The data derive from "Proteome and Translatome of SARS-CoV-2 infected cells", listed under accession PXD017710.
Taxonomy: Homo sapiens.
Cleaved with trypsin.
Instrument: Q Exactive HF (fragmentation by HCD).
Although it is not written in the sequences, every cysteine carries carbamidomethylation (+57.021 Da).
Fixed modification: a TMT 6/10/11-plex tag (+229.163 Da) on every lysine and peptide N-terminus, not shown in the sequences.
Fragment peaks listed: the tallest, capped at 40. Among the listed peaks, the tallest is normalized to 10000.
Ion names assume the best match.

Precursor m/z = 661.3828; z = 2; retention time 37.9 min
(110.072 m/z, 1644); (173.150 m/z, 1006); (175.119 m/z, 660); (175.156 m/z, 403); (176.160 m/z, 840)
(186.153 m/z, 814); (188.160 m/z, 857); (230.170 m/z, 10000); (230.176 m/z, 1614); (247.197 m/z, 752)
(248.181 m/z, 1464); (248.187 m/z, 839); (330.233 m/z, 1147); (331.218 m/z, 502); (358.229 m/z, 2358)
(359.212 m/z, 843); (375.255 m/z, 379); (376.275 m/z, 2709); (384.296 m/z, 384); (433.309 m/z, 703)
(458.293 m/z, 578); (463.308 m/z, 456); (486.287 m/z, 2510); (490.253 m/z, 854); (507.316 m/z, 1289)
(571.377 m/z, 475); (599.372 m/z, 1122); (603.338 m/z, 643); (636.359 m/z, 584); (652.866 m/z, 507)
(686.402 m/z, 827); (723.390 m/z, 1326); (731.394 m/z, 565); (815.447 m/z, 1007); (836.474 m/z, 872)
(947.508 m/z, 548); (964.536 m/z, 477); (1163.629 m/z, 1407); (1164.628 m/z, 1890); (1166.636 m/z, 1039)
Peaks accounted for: 376.275 y1, 507.316 y2, 636.359 y3, 723.390 y4, 836.474 y5, 964.536 y6, 358.229 b1, 486.287 b2, 599.372 b3, 686.402 b4, 815.447 b5, 947.508 y6-NH3, 330.233 a1, 458.293 a2, 571.377 a3, 652.866 prec-NH3^2, 230.170 whole tag
Candidate: QQLSEMK (0.99)
Modifications: only the fixed ones | Theoretical neutral mass: 1320.7477 Da | Mass error: +2.5 ppm | Protein's organism: Homo sapiens | Measured neutral mass: 1320.751 Da | Order not fixed by the main ion series: none